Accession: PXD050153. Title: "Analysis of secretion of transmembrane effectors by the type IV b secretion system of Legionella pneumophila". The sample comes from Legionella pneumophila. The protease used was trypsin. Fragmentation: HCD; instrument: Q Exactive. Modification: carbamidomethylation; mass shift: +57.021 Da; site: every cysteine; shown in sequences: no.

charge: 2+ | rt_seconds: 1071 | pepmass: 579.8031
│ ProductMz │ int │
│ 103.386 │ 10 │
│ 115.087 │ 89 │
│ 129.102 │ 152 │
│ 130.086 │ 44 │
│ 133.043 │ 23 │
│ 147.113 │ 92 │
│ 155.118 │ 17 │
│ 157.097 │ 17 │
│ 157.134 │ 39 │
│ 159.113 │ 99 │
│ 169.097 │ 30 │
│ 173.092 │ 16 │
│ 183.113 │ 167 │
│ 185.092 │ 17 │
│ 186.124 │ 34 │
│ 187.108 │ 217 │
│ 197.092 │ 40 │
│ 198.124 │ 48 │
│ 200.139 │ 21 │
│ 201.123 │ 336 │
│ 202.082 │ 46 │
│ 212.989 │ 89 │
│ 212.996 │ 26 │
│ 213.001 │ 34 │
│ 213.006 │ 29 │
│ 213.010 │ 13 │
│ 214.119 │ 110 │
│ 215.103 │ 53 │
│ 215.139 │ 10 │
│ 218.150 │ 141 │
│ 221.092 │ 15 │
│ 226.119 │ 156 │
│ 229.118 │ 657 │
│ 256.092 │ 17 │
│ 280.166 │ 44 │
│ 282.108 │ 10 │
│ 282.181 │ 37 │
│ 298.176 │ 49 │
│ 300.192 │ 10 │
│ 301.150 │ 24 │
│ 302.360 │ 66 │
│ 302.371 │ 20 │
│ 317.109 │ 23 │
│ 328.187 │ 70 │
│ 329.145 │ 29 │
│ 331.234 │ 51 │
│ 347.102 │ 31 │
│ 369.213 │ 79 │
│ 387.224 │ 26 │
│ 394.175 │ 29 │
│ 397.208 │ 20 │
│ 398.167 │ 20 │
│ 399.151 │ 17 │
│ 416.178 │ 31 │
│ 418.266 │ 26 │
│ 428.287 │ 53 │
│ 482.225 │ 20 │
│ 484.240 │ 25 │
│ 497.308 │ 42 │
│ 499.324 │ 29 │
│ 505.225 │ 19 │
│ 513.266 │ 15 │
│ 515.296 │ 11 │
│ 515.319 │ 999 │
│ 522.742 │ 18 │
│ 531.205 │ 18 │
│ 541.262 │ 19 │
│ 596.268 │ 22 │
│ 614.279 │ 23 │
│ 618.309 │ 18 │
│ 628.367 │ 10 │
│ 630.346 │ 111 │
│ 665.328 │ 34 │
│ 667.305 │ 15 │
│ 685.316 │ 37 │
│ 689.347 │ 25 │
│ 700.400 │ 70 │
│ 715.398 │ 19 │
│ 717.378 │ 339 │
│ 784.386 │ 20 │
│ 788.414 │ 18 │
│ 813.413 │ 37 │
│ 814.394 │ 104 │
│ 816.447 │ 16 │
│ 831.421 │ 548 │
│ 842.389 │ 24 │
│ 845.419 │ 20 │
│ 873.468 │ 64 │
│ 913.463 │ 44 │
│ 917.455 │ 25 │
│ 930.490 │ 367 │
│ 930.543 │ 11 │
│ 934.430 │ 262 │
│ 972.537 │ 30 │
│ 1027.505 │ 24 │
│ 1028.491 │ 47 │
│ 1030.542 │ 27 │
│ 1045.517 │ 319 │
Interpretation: IDVNSDPSLAK
Probability: 99%
Alternative assignments: -
Elemental formula: C49H83N13O19 | Theoretical neutral mass: 1157.5928 Da | Share of listed intensity explained: 70%
Marked peaks:
| m/z | ion |
|---|---|
| 129.102 | y1-H2O |
| 130.086 | y1-NH3 |
| 147.113 | y1 |
| 157.097 | int PS-CO |
| 185.092 | int PS |
| 186.124 | int VN-CO |
| 187.108 | int DV-CO |
| 200.139 | y2-H2O |
| 201.123 | a2 |
| 202.082 | int NS |
| 214.119 | int VN |
| 215.103 | int DV |
| 218.150 | y2 |
| 229.118 | b2 |
| 280.166 | int PSL-H2O |
| 298.176 | int PSL |
| 300.192 | a3 |
| 301.150 | int VNS |
| 317.109 | int NSD |
| 328.187 | b3 |
| 329.145 | int DVN |
| 331.234 | y3 |
| 369.213 | int PSLA |
| 416.178 | int DVNS |
| 418.266 | y4 |
| 497.308 | y5-H2O |
| 515.319 | y5 |
| 630.346 | y6 |
| 717.378 | y7 |
| 813.413 | y8-H2O |
| 814.394 | y8-NH3 |
| 831.421 | y8 |
| 913.463 | y9-NH3 |
| 930.490 | y9 |
| 1027.505 | y10-H2O |
| 1028.491 | y10-NH3 |
| 1045.517 | y10 |